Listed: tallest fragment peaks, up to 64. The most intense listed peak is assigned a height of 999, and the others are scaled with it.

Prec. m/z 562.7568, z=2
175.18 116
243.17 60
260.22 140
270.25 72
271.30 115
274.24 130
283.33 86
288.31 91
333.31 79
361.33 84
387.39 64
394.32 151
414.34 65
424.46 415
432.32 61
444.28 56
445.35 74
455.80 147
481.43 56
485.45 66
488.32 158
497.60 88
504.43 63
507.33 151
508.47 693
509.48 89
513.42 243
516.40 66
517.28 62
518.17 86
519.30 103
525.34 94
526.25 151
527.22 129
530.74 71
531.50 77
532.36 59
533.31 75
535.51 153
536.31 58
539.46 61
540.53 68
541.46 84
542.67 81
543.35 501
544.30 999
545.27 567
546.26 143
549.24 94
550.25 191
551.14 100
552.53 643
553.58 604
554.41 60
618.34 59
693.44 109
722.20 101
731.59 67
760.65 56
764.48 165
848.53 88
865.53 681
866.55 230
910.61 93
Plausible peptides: {"VC[+57.0215]TAE[+57.0215]LSC[+57.0215]K": 0.90}
Modified residues: carbamidomethylation on C2, carbamidomethylation on E5 and carbamidomethylation on C8
Bond coverage: 6 of 8
Protein match: Proteoglycan 4 (PRG4, Q92954)
Species: Homo sapiens
Observed mass: 1123.499 Da
Annotation: 243.17 [b2-NH3]; 260.22 [b2]; 333.31 [a3]; 361.33 [b3]; 394.32 [y3]; 414.34 [b4-H2O]; 424.46 [y7-H2O 2+]; 432.32 [b4]; 507.33 [y4]; 513.42 [y8 2+]; 618.34 [b5]; 693.44 [y5]; 764.48 [y6]; 848.53 [y7-NH3]; 865.53 [y7]; 866.55 [y7 13C]

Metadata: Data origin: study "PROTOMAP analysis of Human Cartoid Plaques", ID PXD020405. The sample is from Homo sapiens. The study compares the proteome of ruptured (ulcerated) regions of human carotid atherosclerotic plaques with stable plaque tissue from the same specimens, using the PROTOMAP approach. The sample: material: carotid atherosclerotic plaque tissue; clinical group: carotid atherosclerosis; method: SDS-PAGE in-gel tryptic digest, label-free LC-MS/MS; fraction: gel band 1. Proteins were subjected to digestion with trypsin. Peptide fragmentation: CID. Low-resolution MS/MS; allow 0.5 m/z on fragment masses.